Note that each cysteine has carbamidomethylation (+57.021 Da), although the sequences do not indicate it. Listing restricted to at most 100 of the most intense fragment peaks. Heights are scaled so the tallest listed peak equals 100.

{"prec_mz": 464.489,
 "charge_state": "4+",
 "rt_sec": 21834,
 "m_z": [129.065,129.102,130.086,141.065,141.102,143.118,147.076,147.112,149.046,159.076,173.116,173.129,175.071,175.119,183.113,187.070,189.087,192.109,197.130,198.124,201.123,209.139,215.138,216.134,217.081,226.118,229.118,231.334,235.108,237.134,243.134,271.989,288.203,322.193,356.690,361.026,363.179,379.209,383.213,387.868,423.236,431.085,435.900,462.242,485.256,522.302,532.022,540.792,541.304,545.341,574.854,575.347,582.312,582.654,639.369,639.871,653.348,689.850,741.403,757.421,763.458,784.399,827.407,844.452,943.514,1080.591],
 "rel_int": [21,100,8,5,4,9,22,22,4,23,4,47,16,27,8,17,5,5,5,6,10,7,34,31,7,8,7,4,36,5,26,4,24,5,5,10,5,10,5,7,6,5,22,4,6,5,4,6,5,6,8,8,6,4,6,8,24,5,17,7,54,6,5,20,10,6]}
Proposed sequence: SSIDFPQHVSPDKEIR (99%)
Modifications: none; Theoretical neutral mass: 1853.9272 Da; Share of listed intensity explained: 24%; From protein: Peptidase M3A/M3B catalytic domain-containing protein (TRIADDRAFT_22587, B3RQH1); Location: 66-81; Residues whose order the peaks leave open: D4-F5, P6-Q7, P11-D12, K13-E14
Explained peaks:
- a2, 147.076
- b2, 175.071
- y1, 175.119
- y2, 288.203
- internal-PQH, 363.179
- y6++, 379.209
- y11+++, 435.900
- internal-PQHV, 462.242
- y9++, 540.792
- y4, 545.341
- y11++, 653.348
- y6, 757.421
- y13++, 784.399
- y7, 844.452
- y8, 943.514

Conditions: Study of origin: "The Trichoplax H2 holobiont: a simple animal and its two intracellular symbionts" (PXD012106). The sample comes from Trichoplax sp. H2. Sample conditions: material: whole animals. enzyme=trypsin. The fragmentation method was HCD, and the measurements were made on Q Exactive.